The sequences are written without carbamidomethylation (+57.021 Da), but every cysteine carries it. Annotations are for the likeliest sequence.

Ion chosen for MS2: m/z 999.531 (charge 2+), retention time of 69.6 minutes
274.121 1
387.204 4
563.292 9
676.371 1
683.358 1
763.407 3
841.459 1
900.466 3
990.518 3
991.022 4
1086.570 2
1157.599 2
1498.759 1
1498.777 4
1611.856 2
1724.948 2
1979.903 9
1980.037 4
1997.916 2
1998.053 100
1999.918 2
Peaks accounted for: y4 563.292, y5 +L 676.371, y6 +S 763.407, y7 +H 900.466, y9 +SV 1086.570, y10 +A 1157.599, y14 1498.777, y15 +L 1611.856, y16 +L 1724.948, b2 +CL 274.121, b3 +L 387.204, b8 841.459, precursor-H2O++ 990.518, precursor-NH3++ 991.022, precursor 1998.053
Sequences that fit:
1) CLLLGGNLASVHSLPQYR - 99%
Elemental formula: C88H144N26O25S
Calculated monoisotopic mass: 1997.0517 Da
Cleavages seen: 9 of 17
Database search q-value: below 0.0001
Observed mass: 1997.047 Da
Residues the ladder does not order: C1-L2, G5-L8, S10-V11, P15-R18

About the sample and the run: Protease used: trypsin. The instrument in this experiment was timsTOF Pro.